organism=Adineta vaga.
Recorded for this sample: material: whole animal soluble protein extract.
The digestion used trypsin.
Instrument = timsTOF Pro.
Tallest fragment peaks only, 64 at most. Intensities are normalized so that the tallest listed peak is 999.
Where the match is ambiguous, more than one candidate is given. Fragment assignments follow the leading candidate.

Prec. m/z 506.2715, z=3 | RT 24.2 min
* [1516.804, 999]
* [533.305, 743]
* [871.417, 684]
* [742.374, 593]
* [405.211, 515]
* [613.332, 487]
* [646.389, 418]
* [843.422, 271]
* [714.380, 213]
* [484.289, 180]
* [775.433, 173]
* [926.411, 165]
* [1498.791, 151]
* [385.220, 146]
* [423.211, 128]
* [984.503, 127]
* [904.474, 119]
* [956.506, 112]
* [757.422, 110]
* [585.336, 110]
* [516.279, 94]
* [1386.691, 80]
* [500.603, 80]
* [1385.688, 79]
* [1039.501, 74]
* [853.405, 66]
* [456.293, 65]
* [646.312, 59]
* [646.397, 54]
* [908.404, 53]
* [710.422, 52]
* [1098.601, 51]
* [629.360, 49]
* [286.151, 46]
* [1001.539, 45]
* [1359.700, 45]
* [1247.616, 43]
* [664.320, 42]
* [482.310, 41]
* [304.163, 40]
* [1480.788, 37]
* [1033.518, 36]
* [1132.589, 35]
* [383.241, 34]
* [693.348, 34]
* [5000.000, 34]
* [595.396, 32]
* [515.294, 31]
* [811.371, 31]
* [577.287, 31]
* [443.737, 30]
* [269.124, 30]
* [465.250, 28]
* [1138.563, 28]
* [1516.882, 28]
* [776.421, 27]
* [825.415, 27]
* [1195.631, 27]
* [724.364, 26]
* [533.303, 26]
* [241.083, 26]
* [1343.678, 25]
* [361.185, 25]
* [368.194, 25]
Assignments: 304.163 y2 +ER | 405.211 y3 +T | 533.305 y4 +K | 646.389 y5 +L | 775.433 y6 +E | 904.474 y7 +E | 1132.589 y9 +ID | 1247.616 y10 +D | 385.220 b3 +LRD | 613.332 b5 +ID | 742.374 b6 +E | 871.417 b7 +E | 984.503 b8 +L | 286.151 y2-H2O | 515.294 y4-H2O | 516.279 y4-NH3 | 629.360 y5-NH3 | 757.422 y6-H2O | 443.737 y7-H2O++ | 1386.691 y11-NH3 | 368.194 b3-NH3 | 724.364 b6-H2O | 853.405 b7-H2O | 1195.631 b10-H2O | 585.336 a5 | 714.380 a6 | 843.422 a7 | 956.506 a8 | 1516.804 precursor
Possible identities:
#1 LRDIDEELKTER (50%)
#2 LRDIEDELKTER (25%)
These differ by one swap of neighbours.
Precursor neutral mass: 1515.793 Da